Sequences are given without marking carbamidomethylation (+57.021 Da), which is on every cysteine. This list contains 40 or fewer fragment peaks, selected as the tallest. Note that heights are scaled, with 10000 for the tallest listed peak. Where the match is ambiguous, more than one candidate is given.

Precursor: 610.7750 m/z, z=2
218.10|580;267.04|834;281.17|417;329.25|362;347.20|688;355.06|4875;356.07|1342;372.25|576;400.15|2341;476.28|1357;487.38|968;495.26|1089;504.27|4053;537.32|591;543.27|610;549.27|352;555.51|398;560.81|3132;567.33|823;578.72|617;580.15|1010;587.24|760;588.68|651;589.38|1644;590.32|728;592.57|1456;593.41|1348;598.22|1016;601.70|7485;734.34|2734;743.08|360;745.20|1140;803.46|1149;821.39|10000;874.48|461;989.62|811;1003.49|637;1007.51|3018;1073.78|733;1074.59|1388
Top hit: (carb)-GLWSEEEEAK, probability 0.85
Elemental formula: C52H77N13O21
Bond coverage: 8 of 9
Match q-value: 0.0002
Neutral mass: 1219.535 Da
Marked peaks:
* 218.10 = y2
* 347.20 = y3
* 476.28 = y4
* 734.34 = y6
* 821.39 = y7
* 1007.51 = y8
* 504.27 = y8²⁺
* 560.81 = y9²⁺
* 400.15 = b3
* 487.38 = b4
* 745.20 = b6
* 874.48 = b7
* 1003.49 = b8
* 1074.59 = b9
* 329.25 = y3-H2O
* 587.24 = y5-H2O
* 803.46 = y7-H2O
* 495.26 = y8-H2O²⁺
* 598.22 = b5-H2O
* 372.25 = a3
* 601.70 = prec-H2O²⁺

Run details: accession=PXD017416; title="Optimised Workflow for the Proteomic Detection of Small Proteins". Biological source: Bacillus subtilis subsp. subtilis str. 168. Recorded for this sample: strain: 168 trp+; material: cells; extract: Lys-C digest; method: LTQ Orbitrap Elite, CID. Acquired with CID fragmentation. Fragment tolerance: 0.5 m/z.